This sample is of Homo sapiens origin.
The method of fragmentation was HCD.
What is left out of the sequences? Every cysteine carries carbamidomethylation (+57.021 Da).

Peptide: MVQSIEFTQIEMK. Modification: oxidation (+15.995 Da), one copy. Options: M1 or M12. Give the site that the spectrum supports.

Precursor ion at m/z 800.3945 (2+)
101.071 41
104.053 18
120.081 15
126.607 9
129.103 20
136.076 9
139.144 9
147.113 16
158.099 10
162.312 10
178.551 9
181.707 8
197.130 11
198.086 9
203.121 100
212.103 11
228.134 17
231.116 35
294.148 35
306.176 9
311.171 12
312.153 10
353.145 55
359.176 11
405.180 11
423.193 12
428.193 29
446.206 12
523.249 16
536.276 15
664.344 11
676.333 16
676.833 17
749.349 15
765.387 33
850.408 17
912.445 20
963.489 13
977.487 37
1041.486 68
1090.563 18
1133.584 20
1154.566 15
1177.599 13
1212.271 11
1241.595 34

A modification at M12 accounts for b2 at 231.116, y2 at 294.148 and y8 at 1041.486, whereas one at M1 does not. The peptide is MVQSIEFTQIEM[Oxidation]K, with the modification on M12.

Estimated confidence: near certain
Assigned peaks: 101.071 = immonium Q, 104.053 = immonium M, 120.081 = immonium F, 129.103 = y1-H2O, 147.113 = y1, 203.121 = a2, 228.134 = internal VQ, 231.116 = b2, 294.148 = y2, 359.176 = b3, 405.180 = y3-H2O, 423.193 = y3, 428.193 = b4-H2O, 446.206 = b4, 536.276 = y4, 664.344 = y5, 676.333 = y11-H2O²⁺, 676.833 = y11-NH3²⁺, 765.387 = y6, 912.445 = y7, 1041.486 = y8, 1154.566 = y9, 1177.599 = b10, 1241.595 = y10